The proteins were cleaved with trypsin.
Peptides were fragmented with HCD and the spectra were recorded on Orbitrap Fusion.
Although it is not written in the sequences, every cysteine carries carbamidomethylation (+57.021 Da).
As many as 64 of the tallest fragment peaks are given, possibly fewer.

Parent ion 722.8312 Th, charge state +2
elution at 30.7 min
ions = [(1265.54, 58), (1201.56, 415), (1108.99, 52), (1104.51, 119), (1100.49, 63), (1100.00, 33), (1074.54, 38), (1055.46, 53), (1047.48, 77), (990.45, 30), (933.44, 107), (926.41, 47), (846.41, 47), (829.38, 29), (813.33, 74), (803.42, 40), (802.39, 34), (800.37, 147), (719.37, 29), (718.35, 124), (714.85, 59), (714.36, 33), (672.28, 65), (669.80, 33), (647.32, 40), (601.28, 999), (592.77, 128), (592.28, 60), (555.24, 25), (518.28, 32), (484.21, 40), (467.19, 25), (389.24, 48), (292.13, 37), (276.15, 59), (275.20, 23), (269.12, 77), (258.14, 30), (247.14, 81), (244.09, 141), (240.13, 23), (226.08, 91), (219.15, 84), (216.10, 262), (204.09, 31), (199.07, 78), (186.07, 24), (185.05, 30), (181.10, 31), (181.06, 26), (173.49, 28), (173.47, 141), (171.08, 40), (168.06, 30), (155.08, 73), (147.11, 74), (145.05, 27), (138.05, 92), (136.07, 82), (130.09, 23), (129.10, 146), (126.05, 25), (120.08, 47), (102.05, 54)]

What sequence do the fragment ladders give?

A neutral mass of 1443.648 Da follows from the precursor at m/z 722.8312 with charge 2+.

y series read C-terminus first; origin at water plus a proton (19.018):
y1 147.11: +128.09 = K
y2 276.15: +129.04 = E
y3 389.24: +113.09 = L/I
y4 518.28: +129.04 = E
y5 647.32: +129.04 = E
y6 718.35: +71.03 = A
y7 846.41: +128.06 = Q
y8 933.44: +87.03 = S
y9 1047.48: +114.04 = N
y10 1104.51: +57.03 = G
y11 1201.56: +97.05 = P
The gap from the last y ion to the whole peptide (MH+) is 243.10, which corresponds to maybe D + Q, or E + N, or G + W; order not shown

These steps get as far as (243.10 Da)PGNSQAEELEK, leaving the gaps open. L = Leu or Ile.

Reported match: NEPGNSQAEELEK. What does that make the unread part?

243.10 Da is NE, whose residues add up to 243.086.
Total: 1443.648 Da calculated, 1443.648 Da from the precursor.

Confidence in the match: 0.99
Assignments: immonium E = 102.05, y1-18 = 129.10, y1-17 = 130.09, y1 = 147.11, internal PG = 155.08, a2 = 216.10, b2-18 = 226.08, b2 = 244.09, y2-18 = 258.14, internal PGN = 269.12, y2 = 276.15, y3 = 389.24, internal PGNSQ = 484.21, y4 = 518.28, y11-18^2 = 592.28, y11-17^2 = 592.77, y11^2 = 601.28, y5 = 647.32, y6 = 718.35, y7-17 = 829.38, y7 = 846.41, y8 = 933.44, y9 = 1047.48, y10 = 1104.51, y11 = 1201.56